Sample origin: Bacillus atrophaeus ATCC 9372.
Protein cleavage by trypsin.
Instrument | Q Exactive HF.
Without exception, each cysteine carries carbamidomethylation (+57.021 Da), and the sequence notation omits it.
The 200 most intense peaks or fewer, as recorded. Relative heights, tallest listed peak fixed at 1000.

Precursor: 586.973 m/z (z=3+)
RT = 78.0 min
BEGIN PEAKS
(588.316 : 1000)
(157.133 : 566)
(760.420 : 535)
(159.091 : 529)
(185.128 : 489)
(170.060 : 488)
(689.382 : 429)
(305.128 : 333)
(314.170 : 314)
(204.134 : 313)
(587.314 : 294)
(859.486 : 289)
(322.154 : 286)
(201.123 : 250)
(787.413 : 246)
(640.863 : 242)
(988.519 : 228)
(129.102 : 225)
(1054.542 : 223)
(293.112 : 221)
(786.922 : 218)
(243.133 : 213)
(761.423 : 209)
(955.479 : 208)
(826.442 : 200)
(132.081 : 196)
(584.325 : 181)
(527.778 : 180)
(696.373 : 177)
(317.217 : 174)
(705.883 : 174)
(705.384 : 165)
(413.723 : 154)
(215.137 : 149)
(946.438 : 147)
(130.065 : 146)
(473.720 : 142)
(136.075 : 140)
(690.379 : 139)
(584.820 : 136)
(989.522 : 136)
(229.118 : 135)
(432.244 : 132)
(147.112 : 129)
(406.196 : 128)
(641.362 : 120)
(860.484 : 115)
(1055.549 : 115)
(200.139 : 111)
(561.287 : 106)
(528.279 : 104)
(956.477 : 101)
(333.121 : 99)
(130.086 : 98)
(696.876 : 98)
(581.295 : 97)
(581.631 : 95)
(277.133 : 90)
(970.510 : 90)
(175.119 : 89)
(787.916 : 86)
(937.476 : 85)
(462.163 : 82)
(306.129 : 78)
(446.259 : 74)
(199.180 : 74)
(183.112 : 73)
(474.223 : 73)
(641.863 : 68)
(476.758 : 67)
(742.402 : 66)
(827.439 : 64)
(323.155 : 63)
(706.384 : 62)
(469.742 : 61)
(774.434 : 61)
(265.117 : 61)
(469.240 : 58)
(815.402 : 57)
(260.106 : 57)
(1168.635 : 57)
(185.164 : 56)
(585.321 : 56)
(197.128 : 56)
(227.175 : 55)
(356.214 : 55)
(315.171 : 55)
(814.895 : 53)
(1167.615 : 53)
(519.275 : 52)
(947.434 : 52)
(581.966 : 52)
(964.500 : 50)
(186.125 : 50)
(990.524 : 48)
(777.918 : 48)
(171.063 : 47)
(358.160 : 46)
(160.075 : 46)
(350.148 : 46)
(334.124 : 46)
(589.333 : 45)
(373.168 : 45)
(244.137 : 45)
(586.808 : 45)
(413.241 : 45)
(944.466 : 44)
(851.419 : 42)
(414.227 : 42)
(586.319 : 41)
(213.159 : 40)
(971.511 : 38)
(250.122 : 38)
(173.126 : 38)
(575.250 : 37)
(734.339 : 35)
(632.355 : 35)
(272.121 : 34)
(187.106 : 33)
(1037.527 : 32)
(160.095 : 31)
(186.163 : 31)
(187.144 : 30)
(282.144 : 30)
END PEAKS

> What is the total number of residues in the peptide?
14 residues.

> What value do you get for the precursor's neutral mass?
1757.897 Da = 3 × (m/z − 1.00728).

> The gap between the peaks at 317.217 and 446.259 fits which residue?
Observed difference: 129.042. Matching residue: glutamate (E). Residue mass: 129.043.

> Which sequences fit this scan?
WYELIVEHKDELGK - firm, 99%

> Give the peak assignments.
129.102: y1-H2O | 130.086: y1-NH3 | 136.075: immonium Y | 147.112: y1 | 159.091: immonium W | 160.095: immonium W+i | 186.125: y2-H2O | 187.106: y2-NH3 | 204.134: y2 | 317.217: y3 | 322.154: a2 | 323.155: a2+i | 350.148: b2 | 356.214: int. ELI | 358.160: int. DEL | 373.168: int. KDE | 406.196: int. YEL | 413.723: y7^2 | 414.227: y7^2+i | 446.259: y4 | 469.240: y8-H2O^2 | 469.742: y8-H2O^2+i | 527.778: y9^2 | 528.279: y9^2+i | 561.287: y5 | 581.295: prec-NH3^3 | 581.631: prec-NH3^3+i | 581.966: prec-NH3^3+2i | 584.325: y10^2 | 632.355: y11-NH3^2 | 640.863: y11^2 | 641.362: y11^2+i | 641.863: y11^2+2i | 689.382: y6 | 690.379: y6+i | 696.373: y12-H2O^2 | 696.876: y12-H2O^2+i | 705.384: y12^2 | 705.883: y12^2+i | 706.384: y12^2+2i | 777.918: y13-H2O^2 | 786.922: y13^2 | 826.442: y7 | 827.439: y7+i | 937.476: y8-H2O | 955.479: y8 | 956.477: y8+i | 1037.527: y9-NH3 | 1054.542: y9 | 1055.549: y9+i
Probable second peptide in the scan: ALEVATGVDLGK [z=2] - 185.128: b2 | 314.170: b3 | 413.241: b4 | 432.244: y4 | 585.321: b6 | 760.420: y8 | 859.486: y9